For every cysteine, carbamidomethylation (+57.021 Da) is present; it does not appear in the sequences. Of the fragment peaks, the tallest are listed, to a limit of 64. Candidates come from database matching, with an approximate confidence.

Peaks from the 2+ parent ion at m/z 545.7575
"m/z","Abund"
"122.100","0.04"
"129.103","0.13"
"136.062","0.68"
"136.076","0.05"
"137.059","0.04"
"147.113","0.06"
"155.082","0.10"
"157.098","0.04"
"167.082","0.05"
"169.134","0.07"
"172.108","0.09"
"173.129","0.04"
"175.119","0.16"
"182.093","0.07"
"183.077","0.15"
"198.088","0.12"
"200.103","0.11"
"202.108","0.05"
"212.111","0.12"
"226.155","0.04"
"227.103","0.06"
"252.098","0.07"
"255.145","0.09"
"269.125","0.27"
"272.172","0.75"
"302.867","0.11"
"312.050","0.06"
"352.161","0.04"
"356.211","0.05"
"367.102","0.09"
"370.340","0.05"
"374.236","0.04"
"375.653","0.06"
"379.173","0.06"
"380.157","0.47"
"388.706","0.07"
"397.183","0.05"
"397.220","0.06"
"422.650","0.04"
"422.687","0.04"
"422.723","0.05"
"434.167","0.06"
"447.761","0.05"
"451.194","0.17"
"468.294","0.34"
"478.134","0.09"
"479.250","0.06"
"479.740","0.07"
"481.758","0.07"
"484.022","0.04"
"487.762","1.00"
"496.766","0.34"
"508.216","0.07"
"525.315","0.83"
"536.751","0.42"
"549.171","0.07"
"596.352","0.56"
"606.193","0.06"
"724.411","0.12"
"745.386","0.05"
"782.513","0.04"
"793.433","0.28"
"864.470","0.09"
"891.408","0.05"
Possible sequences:
#1 QAS[Phospho]QAGPVPR | firm, 99%
Modified residues: phosphorylation on S3
Elemental formula: C42H72N15O17P
Monoisotopic mass: 1089.4968 Da
Mass error: +3.3 ppm
Source protein: Synapsin-1 (SYN1, P17600)
Organism: Homo sapiens
Order not shown by the fragments: Q1-A2, P7-V8
Fragment matches: 175.12 (y1) | 272.17 (y2) | 468.29 (y4) | 525.32 (y5) | 596.35 (y6) | 724.41 (y7) | 891.41 (y8) | 200.10 (b2) | 367.10 (b3) | 255.15 (y2-17) | 793.43 (y8-98) | 397.22 (y8-98(2+)) | 864.47 (y9-98) | 182.09 (b2-18) | 183.08 (b2-17) | 269.13 (b3-98) | 397.18 (b4-98) | 478.13 (b4-17) | 549.17 (b5-17) | 606.19 (b6-17) | 172.11 (a2) | 496.77 (prec-98(2+)) | 536.75 (prec-18(2+)) | 155.08 (internal-GP)

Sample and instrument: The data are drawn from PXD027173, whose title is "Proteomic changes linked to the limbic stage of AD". Organism(s): Homo sapiens. The sample: material: brain tissue, entorhinal cortex; clinical group: Alzheimer's disease (Braak stage III-IV); extract: Fe(III)-IMAC phosphopeptide enrichment. The digest was prepared with trypsin. Fragment spectra were generated by HCD and measured on Q Exactive HF.